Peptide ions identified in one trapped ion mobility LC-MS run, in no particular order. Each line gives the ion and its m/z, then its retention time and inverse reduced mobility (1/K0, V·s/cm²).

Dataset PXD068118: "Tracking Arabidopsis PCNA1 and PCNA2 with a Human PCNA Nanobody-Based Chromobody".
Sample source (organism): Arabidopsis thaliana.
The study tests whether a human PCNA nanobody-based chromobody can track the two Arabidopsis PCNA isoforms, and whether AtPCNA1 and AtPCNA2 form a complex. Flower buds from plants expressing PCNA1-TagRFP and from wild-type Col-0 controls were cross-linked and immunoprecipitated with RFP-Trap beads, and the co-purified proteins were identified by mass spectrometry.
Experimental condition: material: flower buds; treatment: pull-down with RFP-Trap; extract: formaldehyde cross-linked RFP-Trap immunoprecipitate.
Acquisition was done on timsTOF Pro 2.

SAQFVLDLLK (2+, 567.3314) RT 71.6 min; 1/K0 = 0.886
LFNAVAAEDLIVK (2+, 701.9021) RT 66.0 min; 1/K0 = 0.975
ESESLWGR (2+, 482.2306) RT 25.6 min; 1/K0 = 0.809
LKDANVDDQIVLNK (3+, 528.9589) RT 27.4 min; 1/K0 = 0.772
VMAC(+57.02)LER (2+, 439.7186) RT 18.5 min; 1/K0 = 0.791
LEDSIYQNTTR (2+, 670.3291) RT 20.1 min; 1/K0 = 0.956
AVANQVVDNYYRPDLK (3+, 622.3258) RT 35.8 min; 1/K0 = 0.870
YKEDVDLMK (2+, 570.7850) RT 21.0 min; 1/K0 = 0.885
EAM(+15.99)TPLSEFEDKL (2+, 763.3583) RT 64.9 min; 1/K0 = 1.012
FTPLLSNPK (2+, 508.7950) RT 36.2 min; 1/K0 = 0.861
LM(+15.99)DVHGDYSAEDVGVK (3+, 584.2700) RT 22.2 min; 1/K0 = 0.809
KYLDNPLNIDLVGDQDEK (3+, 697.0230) RT 59.1 min; 1/K0 = 0.873
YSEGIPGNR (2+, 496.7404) RT 14.7 min; 1/K0 = 0.808
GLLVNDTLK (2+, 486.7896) RT 37.4 min; 1/K0 = 0.839
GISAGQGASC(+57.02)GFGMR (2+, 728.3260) RT 27.0 min; 1/K0 = 0.984
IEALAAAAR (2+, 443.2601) RT 21.3 min; 1/K0 = 0.794
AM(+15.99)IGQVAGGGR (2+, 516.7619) RT 19.0 min; 1/K0 = 0.816
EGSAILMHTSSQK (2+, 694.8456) RT 17.0 min; 1/K0 = 0.986
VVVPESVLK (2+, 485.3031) RT 38.3 min; 1/K0 = 0.819
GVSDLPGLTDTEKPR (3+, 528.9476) RT 32.6 min; 1/K0 = 0.824
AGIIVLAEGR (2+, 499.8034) RT 43.1 min; 1/K0 = 0.849
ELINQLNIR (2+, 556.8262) RT 44.0 min; 1/K0 = 0.865
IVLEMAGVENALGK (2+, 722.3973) RT 61.7 min; 1/K0 = 1.004
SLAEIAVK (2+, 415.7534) RT 28.4 min; 1/K0 = 0.767
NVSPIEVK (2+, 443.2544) RT 22.2 min; 1/K0 = 0.792
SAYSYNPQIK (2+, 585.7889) RT 20.3 min; 1/K0 = 0.879
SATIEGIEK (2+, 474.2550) RT 18.8 min; 1/K0 = 0.819